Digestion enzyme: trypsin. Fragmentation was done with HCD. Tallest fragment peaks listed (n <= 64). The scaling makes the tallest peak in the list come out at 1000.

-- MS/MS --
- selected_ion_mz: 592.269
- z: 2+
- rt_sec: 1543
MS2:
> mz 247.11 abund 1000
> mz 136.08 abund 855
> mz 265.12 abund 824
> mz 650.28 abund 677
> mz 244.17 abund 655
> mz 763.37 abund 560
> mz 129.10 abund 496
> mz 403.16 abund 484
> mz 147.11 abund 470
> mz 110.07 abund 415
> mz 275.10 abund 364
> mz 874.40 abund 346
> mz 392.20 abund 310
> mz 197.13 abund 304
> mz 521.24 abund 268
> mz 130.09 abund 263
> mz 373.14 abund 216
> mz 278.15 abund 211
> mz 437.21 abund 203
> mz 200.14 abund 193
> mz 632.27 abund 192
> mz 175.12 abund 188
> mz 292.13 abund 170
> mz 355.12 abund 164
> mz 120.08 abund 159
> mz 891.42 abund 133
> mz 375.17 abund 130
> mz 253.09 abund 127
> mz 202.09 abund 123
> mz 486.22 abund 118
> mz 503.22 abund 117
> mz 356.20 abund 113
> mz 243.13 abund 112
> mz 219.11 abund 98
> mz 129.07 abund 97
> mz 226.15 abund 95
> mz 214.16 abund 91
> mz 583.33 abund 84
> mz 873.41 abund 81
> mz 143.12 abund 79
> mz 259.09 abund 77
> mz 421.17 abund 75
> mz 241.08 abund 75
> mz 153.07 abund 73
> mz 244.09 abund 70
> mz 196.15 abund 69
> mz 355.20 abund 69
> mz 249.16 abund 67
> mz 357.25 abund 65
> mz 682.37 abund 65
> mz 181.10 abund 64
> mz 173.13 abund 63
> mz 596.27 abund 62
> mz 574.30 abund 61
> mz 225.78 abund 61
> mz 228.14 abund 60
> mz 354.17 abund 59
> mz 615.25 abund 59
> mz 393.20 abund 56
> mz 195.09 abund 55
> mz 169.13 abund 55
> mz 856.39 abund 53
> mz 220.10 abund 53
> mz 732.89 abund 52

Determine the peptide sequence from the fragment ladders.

The 2+ precursor at m/z 592.269 corresponds to a neutral mass of 1182.523 Da.

Reading from the C-terminal end, the y series starts at water plus a proton (19.018):
y1 147.11: +128.09 = K
y2 278.15: +131.04 = M
y3 392.20: +114.05 = N
y4 521.24: +129.04 = E
y5 650.28: +129.04 = E
y6 763.37: +113.09 = L/I
y7 891.42: +128.05 = Q
Delta mass, final y ion to intact peptide (MH+): 292.11 = tentatively E + Y, order unknown

These steps get as far as [292.11 Da]QLEENMK, leaving the gaps open. L is written for L/I.

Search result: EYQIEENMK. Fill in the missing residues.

292.11 = EY (calculated 292.106)
The whole peptide comes to 1182.523 Da, against 1182.523 measured.

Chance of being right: 99%
Annotation:
y1-H2O+	129.10
y1-NH3+	130.09
imm(Y)	136.08
y1+	147.11
int EE-H2O	241.08
int IE	243.13
int EN	244.09
int EE	259.09
a2+	265.12
b2-H2O+	275.10
y2+	278.15
int YQ	292.13
int EEN	373.14
y3-NH3+	375.17
y3+	392.20
b3-H2O+	403.16
b3+	421.17
y7-H2O++	437.21
y4+	521.24
y5-H2O+	632.27
y5+	650.28
y6+	763.37
y7-H2O+	873.41
y7-NH3+	874.40
y7+	891.42